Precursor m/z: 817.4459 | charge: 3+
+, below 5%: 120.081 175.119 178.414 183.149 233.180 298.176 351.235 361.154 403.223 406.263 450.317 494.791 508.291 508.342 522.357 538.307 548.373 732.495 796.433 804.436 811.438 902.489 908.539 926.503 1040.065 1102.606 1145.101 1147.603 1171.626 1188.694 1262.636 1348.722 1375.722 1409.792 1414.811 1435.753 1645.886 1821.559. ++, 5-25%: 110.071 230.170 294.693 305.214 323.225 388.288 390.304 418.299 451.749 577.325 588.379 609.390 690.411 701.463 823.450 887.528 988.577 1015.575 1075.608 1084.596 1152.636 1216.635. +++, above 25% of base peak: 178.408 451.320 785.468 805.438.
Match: (tmtpro)-TGNLDPLSC(cam)ISTADLHK(tmtpro)
Reliability: very strong
Close rivals: none in contention
Modified residues: a TMTpro tag on the N-terminus, carbamidomethylation on C9 and a TMTpro tag on K17 | Chemical formula: C93[13C]14H178N24[15N]4O34S | Calculated monoisotopic mass: 2449.3132 Da | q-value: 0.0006 | Protein's organism: Homo sapiens | Neutral mass: 2449.316 Da
Peak labels: y1+ (451.320); y2+ (588.379); y2++ (294.693); y3+ (701.463); y3++ (351.235); y5+ (887.528); y6+ (988.577); y6++ (494.791); y7+ (1075.608); y7++ (538.307); y8+ (1188.694); y9+ (1348.722); y10+ (1435.753); y12+ (1645.886); y12++ (823.450); b1+ (406.263); b3+ (577.325); b4+ (690.411); b5+ (805.438); b6+ (902.489); b7+ (1015.575); b8+ (1102.606); b9+ (1262.636); b10+ (1375.722); b8-H2O+ (1084.596); precursor-H2O+++ (811.438); internal PLS (298.176); internal LSC(cam) (361.154); immonium H (110.071); tag ion (305.214)

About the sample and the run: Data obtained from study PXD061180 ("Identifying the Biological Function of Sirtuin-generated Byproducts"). Biological source: Homo sapiens. The sample: strain: HCT116; material: cell lysate; extract: soluble fraction after 48-58 °C heat gradient; multiplexed treatments: water control, O-acetyl-ADP-ribose, ADP-ribose, nicotinamide, NAD, AMP (1 mM each). Enzymatic digestion was performed using trypsin. Instrument: Orbitrap Fusion Lumos; fragmentation: HCD.